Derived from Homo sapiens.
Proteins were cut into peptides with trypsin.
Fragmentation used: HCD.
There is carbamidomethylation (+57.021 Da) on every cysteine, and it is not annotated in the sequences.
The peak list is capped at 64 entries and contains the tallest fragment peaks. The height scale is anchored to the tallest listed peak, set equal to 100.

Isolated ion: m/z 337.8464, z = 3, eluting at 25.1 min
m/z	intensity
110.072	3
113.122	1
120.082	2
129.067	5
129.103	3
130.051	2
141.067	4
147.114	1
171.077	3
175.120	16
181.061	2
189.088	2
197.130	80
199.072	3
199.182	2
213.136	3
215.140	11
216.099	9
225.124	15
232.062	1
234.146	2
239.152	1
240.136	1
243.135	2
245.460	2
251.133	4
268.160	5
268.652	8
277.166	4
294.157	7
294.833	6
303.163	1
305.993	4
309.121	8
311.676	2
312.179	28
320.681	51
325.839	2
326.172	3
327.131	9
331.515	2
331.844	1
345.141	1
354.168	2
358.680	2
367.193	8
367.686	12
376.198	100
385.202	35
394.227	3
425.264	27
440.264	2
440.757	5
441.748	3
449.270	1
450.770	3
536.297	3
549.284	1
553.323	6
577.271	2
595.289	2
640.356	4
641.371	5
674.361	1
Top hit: Q(+0.98)LESQLHR (firm)
Precursor error: +2.8 ppm; Share of listed intensity explained: 63%; Cleavages seen: 7 of 7
Peaks accounted for: y1 = 175.12; y2 = 312.18; y3 = 425.26; y3(2+) = 213.14; y4 = 553.32; y4(2+) = 277.17; y5 = 640.36; y5(2+) = 320.68; y6(2+) = 385.20; y7(2+) = 441.75; y7(3+) = 294.83; b2 = 243.14; y4-NH3 = 536.30; y4-NH3(2+) = 268.65; y5-H2O(2+) = 311.68; y6-H2O(2+) = 376.20; b2-H2O = 225.12; b3-H2O = 354.17; a2 = 215.14; parent-H2O(3+) = 331.84; int(SQ) = 216.10; int(ESQ-H2O) = 327.13; int(ESQ) = 345.14; immonium H = 110.07